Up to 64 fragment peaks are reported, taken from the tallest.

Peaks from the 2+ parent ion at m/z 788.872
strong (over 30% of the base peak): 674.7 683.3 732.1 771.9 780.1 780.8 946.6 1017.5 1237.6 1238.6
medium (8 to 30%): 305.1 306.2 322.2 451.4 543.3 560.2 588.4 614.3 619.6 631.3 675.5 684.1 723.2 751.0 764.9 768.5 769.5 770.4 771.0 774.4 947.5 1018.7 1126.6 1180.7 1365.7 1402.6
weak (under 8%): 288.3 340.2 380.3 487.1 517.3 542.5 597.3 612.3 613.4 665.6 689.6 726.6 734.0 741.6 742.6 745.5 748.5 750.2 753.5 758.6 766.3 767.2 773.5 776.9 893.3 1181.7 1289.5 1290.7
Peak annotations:
1237.6 y10
732.1 y12^2
780.1 prec-H2O^2
1017.5 y8
946.6 y7
1238.6 y10 13C
683.3 y11^2
1018.7 y8 13C
322.2 b3-H2O
947.5 y7 13C
1180.7 y9
543.3 b5-NH3
451.4 y3
631.3 b6
769.5 y6-NH3
1402.6 b12
588.4 y4
774.4 b7-NH3
1126.6 b10
614.3 b6-NH3
1365.7 y11
619.6 y10^2
768.5 y6-H2O
560.2 b5
1181.7 y9 13C
288.3 y2
773.5 b7-H2O
340.2 b3
689.6 y5
1289.5 b11
380.3 b4-NH3
542.5 b5-H2O
Sequences that fit:
#1 NPQGYAC(cam)PTHYLR, probability 99%
Elemental formula: C69H101N21O20S | Explained intensity: 59% | Cleavages seen: 11 of 12 | Protein: Peptide methionine sulfoxide reductase (MXR1, P40029) | Residues: 170-182 | Species: Saccharomyces cerevisiae | Observed mass: 1575.729 Da | Order taken from the database: C7-P8

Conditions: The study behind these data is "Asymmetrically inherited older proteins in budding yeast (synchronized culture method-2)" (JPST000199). The analysed material came from Saccharomyces cerevisiae. Conditions of this sample: run type: fraction series; material: daughter cells; time: one synchronized cell cycle from virgin G1 cells; fraction: 20. The peptides come from proteins digested with trypsin. Instrument: LTQ Orbitrap. Fragment m/z values are accurate only to about 0.5.